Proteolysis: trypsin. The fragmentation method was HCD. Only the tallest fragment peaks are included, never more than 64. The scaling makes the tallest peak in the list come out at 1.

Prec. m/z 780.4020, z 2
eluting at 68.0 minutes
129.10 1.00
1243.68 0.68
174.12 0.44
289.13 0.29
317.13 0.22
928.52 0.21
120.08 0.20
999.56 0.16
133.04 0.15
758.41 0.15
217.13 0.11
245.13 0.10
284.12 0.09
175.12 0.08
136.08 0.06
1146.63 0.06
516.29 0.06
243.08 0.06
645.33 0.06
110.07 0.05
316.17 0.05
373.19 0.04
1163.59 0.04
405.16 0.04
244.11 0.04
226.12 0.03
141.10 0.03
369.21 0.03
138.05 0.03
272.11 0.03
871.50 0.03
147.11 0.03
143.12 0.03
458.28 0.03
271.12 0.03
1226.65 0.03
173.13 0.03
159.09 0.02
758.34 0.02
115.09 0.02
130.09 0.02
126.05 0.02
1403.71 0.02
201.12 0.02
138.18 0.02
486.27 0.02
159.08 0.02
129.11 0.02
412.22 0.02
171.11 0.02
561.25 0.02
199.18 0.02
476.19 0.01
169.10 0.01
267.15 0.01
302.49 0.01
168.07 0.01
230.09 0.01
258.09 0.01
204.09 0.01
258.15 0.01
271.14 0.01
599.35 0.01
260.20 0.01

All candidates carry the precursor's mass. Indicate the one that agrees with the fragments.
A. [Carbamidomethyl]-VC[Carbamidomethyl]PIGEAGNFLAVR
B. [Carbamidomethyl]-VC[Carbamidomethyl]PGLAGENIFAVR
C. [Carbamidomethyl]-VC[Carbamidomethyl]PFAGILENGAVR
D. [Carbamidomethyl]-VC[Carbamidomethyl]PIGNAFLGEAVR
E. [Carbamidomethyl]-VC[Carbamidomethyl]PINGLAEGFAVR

Select C ([Carbamidomethyl]-VC[Carbamidomethyl]PFAGILENGAVR).

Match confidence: 90%
Identified fragments: y1 = 175.12, y5 = 516.29, y6 = 645.33, y7 = 758.41, y8 = 871.50, y9 = 928.52, y10 = 999.56, y11 = 1146.63, y12 = 1243.68, y13 = 1403.71, b2 = 317.13, b4 = 561.25, y12-NH3 = 1226.65, a1 = 129.10, a2 = 289.13, internal GI-CO = 143.12, internal GI = 171.11, internal PF-CO = 217.13, internal C[Carbamidomethyl]P-CO = 230.09, internal PF = 245.13, internal C[Carbamidomethyl]P = 258.09, internal PFA = 316.17, internal PFAG = 373.19, internal C[Carbamidomethyl]PF = 405.16, internal C[Carbamidomethyl]PFA = 476.19, internal PFAGI = 486.27, internal PFAGIL = 599.35, Imm-F = 120.08, Imm-C(cam) = 133.04